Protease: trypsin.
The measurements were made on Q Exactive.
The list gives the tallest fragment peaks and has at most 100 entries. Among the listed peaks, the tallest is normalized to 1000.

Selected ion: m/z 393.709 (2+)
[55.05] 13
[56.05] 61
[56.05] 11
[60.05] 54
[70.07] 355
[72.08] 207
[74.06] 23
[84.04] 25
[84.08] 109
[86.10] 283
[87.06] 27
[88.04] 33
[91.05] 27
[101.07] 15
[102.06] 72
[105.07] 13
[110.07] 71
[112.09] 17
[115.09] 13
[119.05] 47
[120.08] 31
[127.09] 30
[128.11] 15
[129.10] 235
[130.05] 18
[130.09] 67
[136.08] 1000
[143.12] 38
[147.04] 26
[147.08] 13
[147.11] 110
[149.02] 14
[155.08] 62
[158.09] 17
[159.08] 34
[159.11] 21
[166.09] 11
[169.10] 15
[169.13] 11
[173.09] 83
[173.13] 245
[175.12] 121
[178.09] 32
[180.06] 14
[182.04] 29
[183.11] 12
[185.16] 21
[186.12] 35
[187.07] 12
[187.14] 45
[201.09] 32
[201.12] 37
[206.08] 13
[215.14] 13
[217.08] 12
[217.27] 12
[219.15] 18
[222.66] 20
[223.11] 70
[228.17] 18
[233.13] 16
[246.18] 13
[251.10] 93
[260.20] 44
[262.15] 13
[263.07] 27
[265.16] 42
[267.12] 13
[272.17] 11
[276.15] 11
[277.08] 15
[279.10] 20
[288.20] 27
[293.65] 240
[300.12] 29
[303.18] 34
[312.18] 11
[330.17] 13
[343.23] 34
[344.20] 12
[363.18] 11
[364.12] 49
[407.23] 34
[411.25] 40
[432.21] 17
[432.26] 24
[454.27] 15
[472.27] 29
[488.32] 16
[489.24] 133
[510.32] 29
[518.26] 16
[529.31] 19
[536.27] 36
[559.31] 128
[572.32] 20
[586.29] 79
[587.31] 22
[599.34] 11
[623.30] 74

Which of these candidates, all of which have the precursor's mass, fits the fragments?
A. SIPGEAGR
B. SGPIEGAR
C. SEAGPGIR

It's A: SIPGEAGR. A count of matched b and y ions gives 7 for A, 3 for B and 3 for C.

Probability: 98%
Explained peaks:
- 70.07: immonium P
- 86.10: immonium L/I
- 173.13: a2
- 293.65: y6++
- 489.24: y5
- 175.12: y1
- 586.29: y6
- 102.06: immonium E
- 60.05: a1
- 201.12: b2
- 303.18: y3
- 84.04: immonium E-H2O
- 158.09: y1-NH3
- 112.09: immonium R-NH3
- 432.21: y4
- 183.11: b2-H2O